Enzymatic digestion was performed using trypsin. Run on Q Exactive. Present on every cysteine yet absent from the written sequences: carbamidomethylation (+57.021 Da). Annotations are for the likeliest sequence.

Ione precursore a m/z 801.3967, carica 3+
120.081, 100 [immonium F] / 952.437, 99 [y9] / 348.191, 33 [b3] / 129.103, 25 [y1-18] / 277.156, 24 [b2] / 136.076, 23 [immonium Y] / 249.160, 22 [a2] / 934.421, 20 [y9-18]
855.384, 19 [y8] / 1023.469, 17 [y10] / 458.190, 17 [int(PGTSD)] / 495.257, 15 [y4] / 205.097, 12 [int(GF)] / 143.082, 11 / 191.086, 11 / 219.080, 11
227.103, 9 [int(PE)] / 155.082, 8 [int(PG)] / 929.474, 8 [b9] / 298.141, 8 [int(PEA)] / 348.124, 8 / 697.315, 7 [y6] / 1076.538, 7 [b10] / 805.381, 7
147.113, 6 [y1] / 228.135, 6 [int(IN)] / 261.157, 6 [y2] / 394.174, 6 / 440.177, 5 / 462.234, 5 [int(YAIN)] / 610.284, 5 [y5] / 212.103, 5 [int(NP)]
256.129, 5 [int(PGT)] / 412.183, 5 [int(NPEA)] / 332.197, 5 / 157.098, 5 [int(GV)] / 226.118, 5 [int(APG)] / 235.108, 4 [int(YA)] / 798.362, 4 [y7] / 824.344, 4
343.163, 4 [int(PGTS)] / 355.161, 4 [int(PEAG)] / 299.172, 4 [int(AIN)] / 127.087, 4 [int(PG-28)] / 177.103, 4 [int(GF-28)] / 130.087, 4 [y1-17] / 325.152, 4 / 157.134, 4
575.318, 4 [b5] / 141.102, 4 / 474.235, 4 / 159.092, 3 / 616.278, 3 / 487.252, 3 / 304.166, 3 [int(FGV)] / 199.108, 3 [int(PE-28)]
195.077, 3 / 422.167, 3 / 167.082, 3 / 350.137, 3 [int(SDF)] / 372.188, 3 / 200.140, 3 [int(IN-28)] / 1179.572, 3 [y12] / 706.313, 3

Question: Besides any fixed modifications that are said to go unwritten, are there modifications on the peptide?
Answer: No modifications to list.

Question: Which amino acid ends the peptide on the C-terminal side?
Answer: Lysine (K).

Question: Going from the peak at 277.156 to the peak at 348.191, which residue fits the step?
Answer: Subtraction gives 71.035, which matches the residue mass of alanine (A) (71.037).

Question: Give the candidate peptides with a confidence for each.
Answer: LYAINPEAGFFGVAPGTSDFSNK (high)

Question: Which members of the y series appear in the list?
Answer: y1, y2, y4, y5, y6, y7, y8, y9, y10 and y12.

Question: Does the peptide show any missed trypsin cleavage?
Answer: There are none.